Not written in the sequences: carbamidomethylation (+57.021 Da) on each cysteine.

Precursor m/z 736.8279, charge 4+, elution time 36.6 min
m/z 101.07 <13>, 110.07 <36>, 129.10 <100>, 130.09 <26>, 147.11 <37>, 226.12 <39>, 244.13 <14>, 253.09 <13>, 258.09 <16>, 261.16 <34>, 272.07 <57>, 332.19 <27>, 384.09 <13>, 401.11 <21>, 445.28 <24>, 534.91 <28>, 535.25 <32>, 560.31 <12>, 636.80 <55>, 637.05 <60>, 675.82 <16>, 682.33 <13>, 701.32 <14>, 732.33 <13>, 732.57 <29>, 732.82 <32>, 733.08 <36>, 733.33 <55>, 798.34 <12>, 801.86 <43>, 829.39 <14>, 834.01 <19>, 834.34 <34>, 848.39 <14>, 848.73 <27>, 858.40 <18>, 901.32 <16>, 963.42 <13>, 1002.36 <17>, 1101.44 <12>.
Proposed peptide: CQ(-nh3)EPCKDTVQIHDTTGKDCQDIANK
Est. probability: 75%
Also possible: none found
Observed mass: 2943.282 Da
Annotation:
m/z 101.07 <13> = imm(Q), 110.07 <36> = imm(H), 129.10 <100> = y1-H2O, 130.09 <26> = y1-NH3, 147.11 <37> = y1, 226.12 <39> = none, 244.13 <14> = y2-NH3, 253.09 <13> = internal HD, 258.09 <16> = internal PC, 261.16 <34> = y2, 272.07 <57> = b2, 332.19 <27> = y3, 384.09 <13> = b3-NH3, 401.11 <21> = b3, 445.28 <24> = y4, 534.91 <28> = y14 3+, 535.25 <32> = y14 3+ isotope, 560.31 <12> = y5, 636.80 <55> = y22 4+, 637.05 <60> = y22 4+ isotope, 675.82 <16> = y12 2+, 682.33 <13> = none, 701.32 <14> = none, 732.33 <13> = prec-H2O 4+, 732.57 <29> = prec-NH3 4+, 732.82 <32> = prec-NH3 4+ isotope, 733.08 <36> = prec-NH3 4+ 2nd isotope, 733.33 <55> = y13 2+, 798.34 <12> = none, 801.86 <43> = y14 2+, 829.39 <14> = none, 834.01 <19> = b21 3+, 834.34 <34> = b21 3+ isotope, 848.39 <14> = y7, 848.73 <27> = y22 3+, 858.40 <18> = y15 2+, 901.32 <16> = b7, 963.42 <13> = y8, 1002.36 <17> = b8, 1101.44 <12> = b9.

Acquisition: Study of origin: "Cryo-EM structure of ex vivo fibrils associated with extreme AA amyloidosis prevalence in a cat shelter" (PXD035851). Sample: Felis catus. Experimental condition: strain: domestic short hair; material: kidney; health: AA amyloidosis with renal failure; setting: animal shelter. Proteolysis was carried out with trypsin. Spectra were recorded on Q Exactive using HCD fragmentation.